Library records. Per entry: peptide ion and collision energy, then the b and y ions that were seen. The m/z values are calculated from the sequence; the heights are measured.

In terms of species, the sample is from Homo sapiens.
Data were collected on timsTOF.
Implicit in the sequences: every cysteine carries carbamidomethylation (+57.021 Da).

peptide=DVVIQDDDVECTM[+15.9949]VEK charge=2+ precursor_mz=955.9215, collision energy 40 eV
215.10=1.00 = b2
314.17=0.54 = b3
427.26=0.88 = b4
555.31=0.77 = b5
623.31=0.80 = y5
785.37=0.43 = b7
900.39=0.75 = b8
912.38=0.50 = y7
1126.48=0.26 = y9
1241.50=0.31 = y10
1356.53=0.70 = y11
1484.59=0.57 = y12
1597.67=0.20 = y13

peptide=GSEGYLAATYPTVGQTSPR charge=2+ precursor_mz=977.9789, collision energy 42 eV
272.17=0.24 = y2
359.20=0.22 = y3
494.19=0.52 = b5
645.33=0.64 = y6
678.31=0.49 = b7
744.40=0.57 = y7
850.39=0.35 = b9
942.50=0.70 = y9
1013.46=1.00 = b10
1105.56=0.30 = y10
1206.61=0.41 = y11
1277.65=0.51 = y12

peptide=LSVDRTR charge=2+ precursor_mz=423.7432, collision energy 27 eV
415.22=0.82 = b4
547.29=0.86 = y4
571.32=0.77 = b5
646.36=0.88 = y5
733.40=1.00 = y6

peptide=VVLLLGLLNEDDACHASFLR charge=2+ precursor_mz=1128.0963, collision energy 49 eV
312.23=0.93 = b3
425.31=0.63 = b4
435.27=0.57 = y3
522.30=0.50 = y4
538.40=1.00 = b5
593.34=0.46 = y5
595.42=0.38 = b6
708.50=0.65 = b7
730.40=0.57 = y6
821.59=0.34 = b8
890.43=0.53 = y7
961.47=0.38 = y8
1320.56=0.46 = y11
1434.61=0.30 = y12
1547.69=0.65 = y13

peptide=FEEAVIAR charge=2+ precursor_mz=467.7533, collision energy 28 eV
277.12=0.27 = b2
359.24=0.52 = y3
406.16=0.21 = b3
458.31=0.44 = y4
529.35=0.30 = y5
658.39=1.00 = y6
689.35=0.27 = b6
760.39=0.18 = b7
787.43=0.32 = y7

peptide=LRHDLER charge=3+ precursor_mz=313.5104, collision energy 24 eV
304.16=0.83 = y2
335.17=1.00 = y5 2+
407.25=0.47 = b3
417.25=0.23 = y3
522.28=0.42 = b4
532.27=0.44 = y4
669.33=0.52 = y5

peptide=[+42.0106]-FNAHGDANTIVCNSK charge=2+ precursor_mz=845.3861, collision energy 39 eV
348.19=0.86 = y3
375.17=1.00 = b3
508.22=0.75 = y4
512.23=0.35 = b4
569.25=0.68 = b5
607.29=0.64 = y5
684.27=0.38 = b6
755.31=0.60 = b7
821.42=0.56 = y7
935.46=0.32 = y8
970.40=0.54 = b9
1006.50=0.45 = y9
1083.49=0.37 = b10
1121.53=0.28 = y10
1178.55=0.39 = y11
1182.55=0.44 = b11
1315.61=0.42 = y12
1386.64=0.43 = y13
1456.63=0.32 = b13

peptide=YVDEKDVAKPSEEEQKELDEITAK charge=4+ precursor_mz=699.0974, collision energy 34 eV
263.14=0.59 = b2
319.20=0.69 = y3
378.17=0.70 = b3
432.28=0.55 = y4
507.21=0.83 = b4
523.79=0.77 = y9 2+
524.77=0.86 = b9 2+
561.32=0.80 = y5
573.30=0.48 = b10 2+
587.82=0.61 = y10 2+
635.30=0.33 = b5
676.35=0.27 = y6
681.33=0.63 = b12 2+
716.86=0.61 = y12 2+
750.33=1.00 = b6
789.44=0.52 = y7
810.38=0.32 = b14 2+
824.90=0.55 = y14 2+
849.40=0.44 = b7
873.43=0.80 = y15 2+
874.40=0.46 = b15 2+
918.48=0.30 = y8
920.44=0.35 = b8
937.47=0.34 = y16 2+
1022.53=0.46 = y18 2+
1046.57=0.22 = y9
1048.53=0.42 = b9
1080.04=0.32 = y19 2+
1174.63=0.31 = y10

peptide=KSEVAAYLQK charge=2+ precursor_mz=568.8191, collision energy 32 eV
275.17=0.99 = y2
515.28=0.53 = b5
551.32=1.00 = y4
586.32=0.61 = b6
622.36=0.36 = y5
693.39=0.51 = y6
749.38=0.62 = b7
792.46=0.45 = y7
862.47=0.78 = b8
921.50=0.30 = y8
1008.54=0.31 = y9

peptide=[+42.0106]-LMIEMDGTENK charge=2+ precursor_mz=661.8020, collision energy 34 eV
261.16=0.30 = y2
287.14=0.25 = b2
390.20=0.15 = y3
400.23=0.23 = b3
491.25=0.21 = y4
529.27=0.42 = b4
548.27=0.12 = y5
663.29=0.49 = y6
775.34=0.19 = b6
794.33=1.00 = y7
832.36=0.25 = b7
923.38=0.68 = y8
933.41=0.09 = b8
1036.46=0.82 = y9
1167.50=0.30 = y10